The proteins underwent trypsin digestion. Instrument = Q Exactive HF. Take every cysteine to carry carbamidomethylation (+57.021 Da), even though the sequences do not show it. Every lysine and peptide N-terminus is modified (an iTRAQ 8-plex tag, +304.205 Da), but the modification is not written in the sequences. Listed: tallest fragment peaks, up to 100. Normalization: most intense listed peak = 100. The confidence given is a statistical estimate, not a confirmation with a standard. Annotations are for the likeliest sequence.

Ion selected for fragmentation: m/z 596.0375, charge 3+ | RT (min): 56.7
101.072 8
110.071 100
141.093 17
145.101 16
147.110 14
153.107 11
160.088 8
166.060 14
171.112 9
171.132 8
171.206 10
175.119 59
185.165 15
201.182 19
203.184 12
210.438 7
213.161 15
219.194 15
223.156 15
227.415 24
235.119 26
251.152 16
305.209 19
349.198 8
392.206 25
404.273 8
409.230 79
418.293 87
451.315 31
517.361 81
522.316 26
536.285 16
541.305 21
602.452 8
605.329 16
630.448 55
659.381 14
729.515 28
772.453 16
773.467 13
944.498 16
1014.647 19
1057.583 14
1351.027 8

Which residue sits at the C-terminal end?
Residue: arginine (R).

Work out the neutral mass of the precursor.
From (m/z − 1.00728) × 3 we get 1785.091 Da.

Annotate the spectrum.
imm. H	110.071
b1	418.293
b2	517.361
y3	409.230
y1	175.119
b3	630.448
b4	729.515
y4	522.316
internal-PH	235.119
y3-NH3	392.206
tag ion	305.209
b7	1014.647
y6	772.453
y8	944.498
internal-VL-CO	185.165
internal-VL	213.161
y9	1057.583
y5	659.381
internal-LG	171.112
a3	602.452

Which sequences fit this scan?
LVLVLGDLHIPHR (99%)

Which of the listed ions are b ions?
b1, b2, b3, b4 and b7.

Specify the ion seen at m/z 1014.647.
What appears at m/z 1014.647 is b7, namely the first 7 residues (LVLVLGD), charge 1+.

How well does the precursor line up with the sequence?
The theoretical value, m/z 596.0383, yields a relative error of -1.4 ppm.